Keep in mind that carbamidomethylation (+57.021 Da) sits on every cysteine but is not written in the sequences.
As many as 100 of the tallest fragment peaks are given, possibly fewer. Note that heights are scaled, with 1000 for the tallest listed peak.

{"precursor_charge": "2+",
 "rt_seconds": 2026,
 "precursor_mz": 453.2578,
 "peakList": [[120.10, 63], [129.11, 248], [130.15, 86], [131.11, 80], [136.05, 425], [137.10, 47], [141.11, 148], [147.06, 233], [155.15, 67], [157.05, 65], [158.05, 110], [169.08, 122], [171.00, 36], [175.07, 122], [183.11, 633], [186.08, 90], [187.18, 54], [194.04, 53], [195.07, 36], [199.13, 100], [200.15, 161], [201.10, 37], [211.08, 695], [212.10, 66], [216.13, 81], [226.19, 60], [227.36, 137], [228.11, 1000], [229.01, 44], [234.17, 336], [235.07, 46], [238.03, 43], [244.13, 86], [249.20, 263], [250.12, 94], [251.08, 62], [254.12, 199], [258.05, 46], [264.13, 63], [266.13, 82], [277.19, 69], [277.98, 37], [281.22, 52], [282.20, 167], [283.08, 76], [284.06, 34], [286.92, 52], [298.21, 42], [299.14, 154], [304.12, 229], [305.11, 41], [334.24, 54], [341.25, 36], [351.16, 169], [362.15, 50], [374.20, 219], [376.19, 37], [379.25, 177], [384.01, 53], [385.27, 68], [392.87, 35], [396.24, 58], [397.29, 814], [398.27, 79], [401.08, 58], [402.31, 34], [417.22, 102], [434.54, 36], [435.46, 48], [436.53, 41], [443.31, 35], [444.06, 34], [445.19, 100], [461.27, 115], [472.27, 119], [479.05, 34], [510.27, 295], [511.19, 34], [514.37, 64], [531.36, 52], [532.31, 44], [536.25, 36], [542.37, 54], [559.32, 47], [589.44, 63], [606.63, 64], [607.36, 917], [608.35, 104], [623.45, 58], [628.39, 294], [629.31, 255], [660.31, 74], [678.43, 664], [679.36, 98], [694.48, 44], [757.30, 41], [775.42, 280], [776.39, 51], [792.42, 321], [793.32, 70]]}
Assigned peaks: 129.11 y1-H2O+; 136.05 imm Y; 147.06 y1+; 200.15 a2+; 211.08 b2-NH3+; 216.13 y2-H2O+; 228.11 b2+; 234.17 y2+; 281.22 b3-H2O+; 282.20 b3-NH3+; 299.14 b3+; 379.25 b4-NH3+ or y3-H2O+; 396.24 b4+; 397.29 y3+; 398.27 y3+ M+1; 510.27 y4+; 511.19 y4+ M+1; 607.36 y5+; 608.35 y5+ M+1; 678.43 y6+; 679.36 y6+ M+1; 775.42 y7-NH3+; 776.39 y7-NH3+ M+1; 792.42 y7+; 793.32 y7+ M+1
Interpretation: LNAPIYSK, probability 0.99
Chemical formula: C42H68N10O12 | Theoretical neutral mass: 904.5018 Da | Precursor error: -0.9 ppm | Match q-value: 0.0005 | Measured neutral mass: 904.501 Da

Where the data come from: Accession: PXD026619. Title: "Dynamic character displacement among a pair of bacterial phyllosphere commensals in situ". Species listed for the study: Rhizobium sp. Leaf68 and Sphingomonas sp. Leaf257. The digest was prepared with trypsin. The measurements used Orbitrap Fusion as the mass spectrometer and HCD for fragmentation. Expect fragment mass errors of up to 0.5 m/z.